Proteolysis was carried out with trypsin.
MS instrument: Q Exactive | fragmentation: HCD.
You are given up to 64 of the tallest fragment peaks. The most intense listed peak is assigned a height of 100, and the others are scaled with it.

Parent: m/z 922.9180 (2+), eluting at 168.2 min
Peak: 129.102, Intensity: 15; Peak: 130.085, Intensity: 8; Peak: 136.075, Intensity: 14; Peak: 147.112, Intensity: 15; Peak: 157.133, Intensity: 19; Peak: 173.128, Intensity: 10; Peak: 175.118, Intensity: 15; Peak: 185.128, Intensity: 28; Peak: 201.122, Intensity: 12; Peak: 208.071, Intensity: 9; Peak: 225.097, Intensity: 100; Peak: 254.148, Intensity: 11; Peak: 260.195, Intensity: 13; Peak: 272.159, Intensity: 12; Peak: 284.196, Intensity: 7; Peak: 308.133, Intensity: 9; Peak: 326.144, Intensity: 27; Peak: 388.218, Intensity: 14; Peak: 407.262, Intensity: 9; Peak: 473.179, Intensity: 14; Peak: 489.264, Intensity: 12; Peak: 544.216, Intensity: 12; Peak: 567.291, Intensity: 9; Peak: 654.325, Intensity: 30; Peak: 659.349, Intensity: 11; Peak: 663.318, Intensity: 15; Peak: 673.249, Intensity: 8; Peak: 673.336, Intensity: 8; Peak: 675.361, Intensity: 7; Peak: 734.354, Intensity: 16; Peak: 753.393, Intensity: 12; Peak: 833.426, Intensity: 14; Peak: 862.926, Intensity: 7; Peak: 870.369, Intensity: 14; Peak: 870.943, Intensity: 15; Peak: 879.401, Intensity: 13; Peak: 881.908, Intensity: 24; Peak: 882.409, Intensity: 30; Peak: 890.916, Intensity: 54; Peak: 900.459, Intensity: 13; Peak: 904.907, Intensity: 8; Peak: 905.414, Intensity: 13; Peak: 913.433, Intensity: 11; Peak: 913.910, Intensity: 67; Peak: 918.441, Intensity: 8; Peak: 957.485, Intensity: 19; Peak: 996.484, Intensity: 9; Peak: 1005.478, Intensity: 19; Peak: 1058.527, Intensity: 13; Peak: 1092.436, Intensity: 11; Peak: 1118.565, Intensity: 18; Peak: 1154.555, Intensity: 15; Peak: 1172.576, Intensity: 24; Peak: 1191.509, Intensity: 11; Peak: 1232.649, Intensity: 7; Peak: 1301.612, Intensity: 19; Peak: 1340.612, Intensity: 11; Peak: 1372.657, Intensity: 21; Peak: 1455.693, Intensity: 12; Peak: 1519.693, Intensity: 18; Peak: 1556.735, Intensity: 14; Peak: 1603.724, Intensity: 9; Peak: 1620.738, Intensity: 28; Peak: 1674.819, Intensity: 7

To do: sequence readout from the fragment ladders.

Precursor: m/z 922.9180; charge: 2+; neutral mass: 1843.821 Da.

y series, reading in from the C-terminus, initial value water plus a proton (19.018):
y1 147.112: +128.094 = K
y2 260.195: +113.083 = L/I
y3 407.262: +147.067 = F
y4 567.291: +160.029 = C(+57.02)
y5 654.325: +87.034 = S
y6 753.393: +99.068 = V
y7 900.459: +147.066 = F
y8 957.485: +57.026 = G
y9 1058.527: +101.042 = T
y10 1172.576: +114.049 = N
y11 1301.612: +129.036 = E
y12 1372.657: +71.045 = A
y13 1519.693: +147.036 = M(+15.99)
y14 1620.738: +101.045 = T
Remainder from the last y ion to MH+: 224.09 = tentatively H + S, order unknown

The b-ion series, read from the N-terminus, with a start of 1.007 (one proton):
b2 225.097: +224.090 = tentatively H + S, order unknown
b3 326.144: +101.047 = T
b4 473.179: +147.035 = M(+15.99)
b5 544.216: +71.037 = A
b6 673.249: +129.033 = E
b? 1092.436: +419.187 = a gap (residues unknown)
b? 1191.509: +99.073 = V

What the steps support is (224.090 Da)TM[Oxidation]AENTGFVSC[Carbamidomethyl]FLK; they leave the rest open. L stands for leucine or isoleucine, which have the same mass.

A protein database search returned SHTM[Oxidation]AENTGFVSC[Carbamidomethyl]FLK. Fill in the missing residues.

SH accounts for the 224.090 gap (calc. 224.091).
Total: 1843.823 Da calculated, 1843.821 Da from the precursor.

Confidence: 99%
Matched peaks: 129.102 [y1-H2O+], 130.085 [y1-NH3+], 147.112 [y1+], 225.097 [b2+], 260.195 [y2+], 308.133 [b3-H2O+], 326.144 [b3+], 407.262 [y3+], 473.179 [b4+], 544.216 [b5+], 567.291 [y4+], 654.325 [y5+], 673.249 [b6+], 753.393 [y6+], 879.401 [y15++], 890.916 [precursor-CH4SO++], 900.459 [y7+], 913.910 [precursor-H2O++], 957.485 [y8+], 1058.527 [y9+], 1092.436 [b10+], 1154.555 [y10-H2O+], 1172.576 [y10+], 1191.509 [b11+], 1301.612 [y11+], 1372.657 [y12+], 1455.693 [y13-CH4SO+], 1519.693 [y13+], 1556.735 [y14-CH4SO+], 1603.724 [y14-NH3+], 1620.738 [y14+]